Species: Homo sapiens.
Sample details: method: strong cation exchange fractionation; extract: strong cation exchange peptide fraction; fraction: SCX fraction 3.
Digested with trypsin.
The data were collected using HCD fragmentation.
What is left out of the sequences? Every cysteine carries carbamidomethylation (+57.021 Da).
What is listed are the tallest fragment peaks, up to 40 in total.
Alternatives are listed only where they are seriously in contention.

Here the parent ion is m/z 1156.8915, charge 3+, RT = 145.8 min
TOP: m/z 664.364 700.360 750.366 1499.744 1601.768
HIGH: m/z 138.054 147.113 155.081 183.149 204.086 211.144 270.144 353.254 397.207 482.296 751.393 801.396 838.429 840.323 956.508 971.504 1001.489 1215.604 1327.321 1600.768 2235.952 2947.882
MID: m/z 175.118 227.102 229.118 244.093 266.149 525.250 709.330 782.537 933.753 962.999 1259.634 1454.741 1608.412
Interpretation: LDDQSEDEALELEGPLITPGSGSIYSSPGLYSK as its M+1 isotope - 90%
Elemental formula: C151H235N35O58
Monoisotopic mass: 3466.6515 Da
Explained intensity: 58%
Cleavages seen: 9 of 32
Protein match: Fermitin family homolog 2 (FERMT2, Q96AC1)
Position in protein: 155-187
Taxon: Homo sapiens
Observed mass: 3467.653 Da (M+1 peak)
Stretches of unproven order: L1-D2, D3-I17, P19-I24, P28-L30, Y31-S32
Labelled peaks:
147.11	y1
155.08	int. GP
183.15	int. PL-CO
211.14	int. PL
229.12	b2
244.09	int. DQ
397.21	y3
664.36	y6
750.37	y15²⁺
751.39	y7
838.43	y8
1001.49	y9
1259.63	y25-H2O²⁺
1499.74	y15
1600.77	y16
1601.77	y16+i